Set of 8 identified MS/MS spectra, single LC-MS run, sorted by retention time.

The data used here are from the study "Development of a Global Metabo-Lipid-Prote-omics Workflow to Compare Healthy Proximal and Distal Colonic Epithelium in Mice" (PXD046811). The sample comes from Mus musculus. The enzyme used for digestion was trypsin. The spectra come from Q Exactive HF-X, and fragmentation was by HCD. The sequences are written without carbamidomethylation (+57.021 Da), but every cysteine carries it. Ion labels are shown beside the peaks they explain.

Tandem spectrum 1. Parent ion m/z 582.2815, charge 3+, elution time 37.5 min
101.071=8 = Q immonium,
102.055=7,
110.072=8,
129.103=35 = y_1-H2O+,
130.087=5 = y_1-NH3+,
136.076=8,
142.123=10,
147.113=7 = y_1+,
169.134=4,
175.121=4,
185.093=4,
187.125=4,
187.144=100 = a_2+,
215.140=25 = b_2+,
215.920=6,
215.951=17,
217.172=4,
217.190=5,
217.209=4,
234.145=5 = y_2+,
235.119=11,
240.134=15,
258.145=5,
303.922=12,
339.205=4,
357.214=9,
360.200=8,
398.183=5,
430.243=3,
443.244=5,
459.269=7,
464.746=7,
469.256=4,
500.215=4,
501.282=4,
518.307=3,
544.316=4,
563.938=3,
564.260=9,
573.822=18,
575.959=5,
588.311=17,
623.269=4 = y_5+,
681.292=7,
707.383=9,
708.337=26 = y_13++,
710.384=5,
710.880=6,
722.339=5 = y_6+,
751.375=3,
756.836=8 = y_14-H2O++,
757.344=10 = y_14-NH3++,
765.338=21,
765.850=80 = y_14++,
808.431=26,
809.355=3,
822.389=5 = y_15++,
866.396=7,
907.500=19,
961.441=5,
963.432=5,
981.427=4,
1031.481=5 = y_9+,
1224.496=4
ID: TLDGGNRPPDVTCQSK
ID confidence: very strong
Other candidates: none in contention
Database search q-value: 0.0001
Apparently also in the isolation window: EKVTYQQLR/2 at m/z 582.82, with b_2+ at 258.145; b_3+ at 357.214; y_4+ at 544.316; y_5+ at 707.383; y_6+ at 808.431; y_7+ at 907.500

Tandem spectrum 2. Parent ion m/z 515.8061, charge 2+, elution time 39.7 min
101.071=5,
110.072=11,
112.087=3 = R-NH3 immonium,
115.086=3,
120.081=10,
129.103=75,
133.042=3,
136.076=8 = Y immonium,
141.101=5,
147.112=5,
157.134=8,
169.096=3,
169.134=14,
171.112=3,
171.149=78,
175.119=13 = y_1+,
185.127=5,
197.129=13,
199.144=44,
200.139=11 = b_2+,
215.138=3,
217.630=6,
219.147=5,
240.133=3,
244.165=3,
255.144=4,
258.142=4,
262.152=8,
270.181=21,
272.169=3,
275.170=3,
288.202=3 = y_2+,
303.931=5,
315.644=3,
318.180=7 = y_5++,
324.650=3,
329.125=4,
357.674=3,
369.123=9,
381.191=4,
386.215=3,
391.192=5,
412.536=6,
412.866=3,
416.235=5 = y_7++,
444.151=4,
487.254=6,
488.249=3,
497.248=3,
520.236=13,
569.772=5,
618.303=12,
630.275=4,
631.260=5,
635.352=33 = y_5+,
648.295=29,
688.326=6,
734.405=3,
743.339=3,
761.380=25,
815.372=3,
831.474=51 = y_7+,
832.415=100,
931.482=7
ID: AKPVPSYIR
ID confidence: strong
Other candidates: none in contention
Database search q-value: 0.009
Apparently also in the isolation window: VVALQEESR/2 at m/z 515.78, with b_2+ at 199.144; y_2+ at 262.152; b_3+ at 270.181; y_3+ at 391.192; y_4+ at 520.236; y_5+ at 648.295; y_6+ at 761.380; y_7+ at 832.415; y_8+ at 931.482

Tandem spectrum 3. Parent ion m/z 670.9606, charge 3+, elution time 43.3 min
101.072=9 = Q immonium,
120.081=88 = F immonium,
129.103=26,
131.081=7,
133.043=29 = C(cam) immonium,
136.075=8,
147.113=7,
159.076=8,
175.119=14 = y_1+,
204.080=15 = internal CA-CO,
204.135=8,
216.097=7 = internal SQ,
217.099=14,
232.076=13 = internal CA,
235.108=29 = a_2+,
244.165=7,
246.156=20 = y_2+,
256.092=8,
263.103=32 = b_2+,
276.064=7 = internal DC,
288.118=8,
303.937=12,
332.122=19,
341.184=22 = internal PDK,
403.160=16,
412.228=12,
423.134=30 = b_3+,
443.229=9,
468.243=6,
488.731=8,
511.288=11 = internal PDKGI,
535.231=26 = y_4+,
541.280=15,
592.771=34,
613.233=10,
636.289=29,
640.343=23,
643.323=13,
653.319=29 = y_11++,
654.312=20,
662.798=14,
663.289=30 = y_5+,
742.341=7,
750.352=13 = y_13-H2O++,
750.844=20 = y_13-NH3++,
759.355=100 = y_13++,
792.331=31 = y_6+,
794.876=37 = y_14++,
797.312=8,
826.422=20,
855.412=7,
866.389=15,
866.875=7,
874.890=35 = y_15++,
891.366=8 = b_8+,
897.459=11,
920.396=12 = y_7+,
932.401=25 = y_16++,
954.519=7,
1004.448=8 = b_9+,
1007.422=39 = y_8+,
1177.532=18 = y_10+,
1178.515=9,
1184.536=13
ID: FDCAPDKGISQEQCEAR
ID confidence: very strong
Other candidates: none in contention
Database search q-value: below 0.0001

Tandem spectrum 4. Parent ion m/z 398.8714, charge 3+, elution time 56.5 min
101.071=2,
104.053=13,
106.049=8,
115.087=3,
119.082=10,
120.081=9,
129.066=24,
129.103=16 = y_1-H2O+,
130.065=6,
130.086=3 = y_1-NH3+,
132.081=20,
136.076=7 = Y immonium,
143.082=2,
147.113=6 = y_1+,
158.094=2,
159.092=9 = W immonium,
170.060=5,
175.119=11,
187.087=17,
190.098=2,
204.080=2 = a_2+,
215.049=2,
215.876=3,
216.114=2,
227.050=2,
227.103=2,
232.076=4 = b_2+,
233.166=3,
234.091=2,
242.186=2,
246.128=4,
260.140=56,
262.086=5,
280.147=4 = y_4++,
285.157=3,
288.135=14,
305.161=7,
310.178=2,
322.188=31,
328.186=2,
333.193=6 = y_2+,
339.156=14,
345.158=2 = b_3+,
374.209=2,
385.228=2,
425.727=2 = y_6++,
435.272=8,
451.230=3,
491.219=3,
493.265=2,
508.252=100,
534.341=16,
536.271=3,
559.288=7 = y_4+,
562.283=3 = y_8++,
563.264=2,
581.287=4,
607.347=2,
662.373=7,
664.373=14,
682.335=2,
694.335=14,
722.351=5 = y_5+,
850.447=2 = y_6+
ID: ACIKYPEWK
ID confidence: strong
Other candidates: none in contention
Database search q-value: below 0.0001

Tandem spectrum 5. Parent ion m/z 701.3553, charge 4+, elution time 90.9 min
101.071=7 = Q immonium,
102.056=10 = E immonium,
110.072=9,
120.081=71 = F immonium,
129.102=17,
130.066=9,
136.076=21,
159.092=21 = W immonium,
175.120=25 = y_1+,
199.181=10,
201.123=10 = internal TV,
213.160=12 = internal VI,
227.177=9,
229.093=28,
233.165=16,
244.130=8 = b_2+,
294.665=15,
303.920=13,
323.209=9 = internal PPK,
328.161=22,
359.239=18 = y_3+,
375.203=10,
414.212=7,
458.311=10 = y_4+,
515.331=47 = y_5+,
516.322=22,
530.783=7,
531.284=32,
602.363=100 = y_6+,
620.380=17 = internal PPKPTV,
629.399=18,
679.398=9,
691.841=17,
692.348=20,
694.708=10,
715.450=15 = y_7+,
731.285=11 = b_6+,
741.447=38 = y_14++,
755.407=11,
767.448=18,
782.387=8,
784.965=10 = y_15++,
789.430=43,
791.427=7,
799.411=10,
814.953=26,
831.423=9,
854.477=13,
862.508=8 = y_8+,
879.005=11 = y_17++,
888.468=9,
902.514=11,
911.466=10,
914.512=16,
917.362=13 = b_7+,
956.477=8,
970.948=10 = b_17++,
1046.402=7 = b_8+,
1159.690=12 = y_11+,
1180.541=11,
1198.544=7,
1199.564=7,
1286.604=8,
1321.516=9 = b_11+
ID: DKDDQEWESTSPPKPTVFISGVIAR
ID confidence: very strong
Other candidates: none in contention
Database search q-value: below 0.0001

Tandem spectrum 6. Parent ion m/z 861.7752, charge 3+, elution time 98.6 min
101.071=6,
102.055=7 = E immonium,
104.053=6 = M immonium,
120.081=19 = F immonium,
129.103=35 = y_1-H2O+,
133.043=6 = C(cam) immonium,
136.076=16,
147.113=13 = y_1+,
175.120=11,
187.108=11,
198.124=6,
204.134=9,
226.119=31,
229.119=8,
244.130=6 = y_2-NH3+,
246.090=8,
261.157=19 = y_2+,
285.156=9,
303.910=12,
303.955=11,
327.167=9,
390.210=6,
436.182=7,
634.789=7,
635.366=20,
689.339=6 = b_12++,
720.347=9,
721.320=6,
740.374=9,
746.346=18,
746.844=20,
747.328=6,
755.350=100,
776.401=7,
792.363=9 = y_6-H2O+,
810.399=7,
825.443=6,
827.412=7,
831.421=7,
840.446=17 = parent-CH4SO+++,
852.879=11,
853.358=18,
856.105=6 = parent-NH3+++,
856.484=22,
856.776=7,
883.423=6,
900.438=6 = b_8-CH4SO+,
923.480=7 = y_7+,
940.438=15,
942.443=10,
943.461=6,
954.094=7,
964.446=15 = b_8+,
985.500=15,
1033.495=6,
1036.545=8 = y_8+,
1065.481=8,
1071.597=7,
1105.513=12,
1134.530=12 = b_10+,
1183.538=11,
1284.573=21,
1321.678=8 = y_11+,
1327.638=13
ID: RIGNNFM[Oxidation]DGLKDGIILCEFINK
ID confidence: strong
Other candidates: none in contention
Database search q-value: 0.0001

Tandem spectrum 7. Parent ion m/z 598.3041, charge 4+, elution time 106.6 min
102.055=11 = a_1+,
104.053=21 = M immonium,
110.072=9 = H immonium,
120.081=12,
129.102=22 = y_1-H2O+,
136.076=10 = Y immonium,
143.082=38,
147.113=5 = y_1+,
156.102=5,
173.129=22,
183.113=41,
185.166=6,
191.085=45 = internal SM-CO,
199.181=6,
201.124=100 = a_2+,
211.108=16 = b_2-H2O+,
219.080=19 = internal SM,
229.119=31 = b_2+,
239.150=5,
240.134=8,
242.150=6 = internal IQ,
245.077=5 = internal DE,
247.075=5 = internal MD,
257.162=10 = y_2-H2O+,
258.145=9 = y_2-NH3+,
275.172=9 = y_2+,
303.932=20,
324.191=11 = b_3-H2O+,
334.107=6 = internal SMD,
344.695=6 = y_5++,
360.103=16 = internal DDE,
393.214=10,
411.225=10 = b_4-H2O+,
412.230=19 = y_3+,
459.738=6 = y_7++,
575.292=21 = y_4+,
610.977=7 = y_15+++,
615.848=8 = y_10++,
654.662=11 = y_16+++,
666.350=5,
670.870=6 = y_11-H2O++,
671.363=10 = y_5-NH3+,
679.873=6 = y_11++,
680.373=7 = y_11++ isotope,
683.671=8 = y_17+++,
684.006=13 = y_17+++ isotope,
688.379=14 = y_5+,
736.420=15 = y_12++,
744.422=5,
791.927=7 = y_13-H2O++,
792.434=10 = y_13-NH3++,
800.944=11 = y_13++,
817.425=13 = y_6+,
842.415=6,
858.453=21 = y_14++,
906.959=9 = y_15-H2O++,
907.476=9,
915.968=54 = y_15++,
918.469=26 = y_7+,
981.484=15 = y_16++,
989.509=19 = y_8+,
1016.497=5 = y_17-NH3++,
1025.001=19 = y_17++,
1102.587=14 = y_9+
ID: EVLSMDDEIQKLATELYHQK
ID confidence: very strong
Other candidates: none in contention
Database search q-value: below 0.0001

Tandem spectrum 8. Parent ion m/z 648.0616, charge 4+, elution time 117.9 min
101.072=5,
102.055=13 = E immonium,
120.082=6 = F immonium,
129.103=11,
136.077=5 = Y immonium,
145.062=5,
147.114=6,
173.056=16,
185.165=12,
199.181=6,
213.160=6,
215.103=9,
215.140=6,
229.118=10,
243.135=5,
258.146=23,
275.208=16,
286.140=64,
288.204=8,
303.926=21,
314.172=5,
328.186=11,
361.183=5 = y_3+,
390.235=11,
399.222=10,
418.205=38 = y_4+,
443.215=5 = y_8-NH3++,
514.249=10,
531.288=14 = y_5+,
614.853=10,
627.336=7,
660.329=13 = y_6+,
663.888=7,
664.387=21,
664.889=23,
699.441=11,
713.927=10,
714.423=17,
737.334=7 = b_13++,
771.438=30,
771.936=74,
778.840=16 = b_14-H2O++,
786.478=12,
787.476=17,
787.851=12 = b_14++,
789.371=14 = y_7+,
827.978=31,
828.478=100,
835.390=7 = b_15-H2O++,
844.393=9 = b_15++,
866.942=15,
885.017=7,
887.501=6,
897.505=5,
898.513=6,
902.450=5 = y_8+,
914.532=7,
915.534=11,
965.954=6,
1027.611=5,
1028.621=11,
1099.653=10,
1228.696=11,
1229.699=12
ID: AYPHFCAFGHAVDTLLEELGGER
ID confidence: strong
Other candidates: none in contention
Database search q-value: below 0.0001
Apparently also in the isolation window: DGLLDVVEALQSPLVDKK/3 at m/z 647.03, with y_1+ at 147.114; b_2+ at 173.056; y_2+ at 275.208; b_3+ at 286.140; y_3+ at 390.235; b_4+ at 399.222; b_5+ at 514.249; y_6+ at 699.441; y_8+ at 914.532; y_9+ at 1027.611